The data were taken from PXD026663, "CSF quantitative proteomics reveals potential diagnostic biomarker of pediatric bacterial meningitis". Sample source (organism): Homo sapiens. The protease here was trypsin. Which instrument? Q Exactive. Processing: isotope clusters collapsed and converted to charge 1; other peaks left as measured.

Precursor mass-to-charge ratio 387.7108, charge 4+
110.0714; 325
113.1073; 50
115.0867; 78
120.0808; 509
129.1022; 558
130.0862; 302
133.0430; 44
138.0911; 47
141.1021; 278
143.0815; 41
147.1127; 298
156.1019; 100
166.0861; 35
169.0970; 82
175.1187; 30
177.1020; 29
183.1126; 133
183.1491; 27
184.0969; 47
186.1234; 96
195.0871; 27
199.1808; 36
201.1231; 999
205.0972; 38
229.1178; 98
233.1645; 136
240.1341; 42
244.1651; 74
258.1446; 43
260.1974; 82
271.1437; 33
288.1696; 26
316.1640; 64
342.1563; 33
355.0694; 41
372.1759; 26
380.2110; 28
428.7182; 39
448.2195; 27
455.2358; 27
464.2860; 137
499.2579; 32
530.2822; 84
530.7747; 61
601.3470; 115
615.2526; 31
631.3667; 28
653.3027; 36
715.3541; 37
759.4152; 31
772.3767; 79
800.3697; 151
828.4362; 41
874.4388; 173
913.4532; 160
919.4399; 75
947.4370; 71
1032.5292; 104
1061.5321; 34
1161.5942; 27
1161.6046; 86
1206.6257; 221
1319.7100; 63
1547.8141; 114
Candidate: DLLFK(cam)DSAHGFLK
Chance of being right: 65%
Also possible: DLLFKD(cam)SAHGFLK (confidence 20%)
The fragments leave the site open.
Assignments, assuming the first: H immonium 110.0714, F immonium 120.0808, y1-H2O 129.1022, y1-NH3 130.0862, y1 147.1127, int GF-CO 177.1020, int HG 195.0871, int GF 205.0972, b2 229.1178, y2 260.1974, int HGF 342.1563, y7++ 380.2110, y8-H2O++ 428.7182, int FK(cam)D 448.2195, y4 464.2860, y9++ 530.2822, y5 601.3470, y7 759.4152, y8 874.4388, y10 1206.6257, y11 1319.7100, parent 1547.8141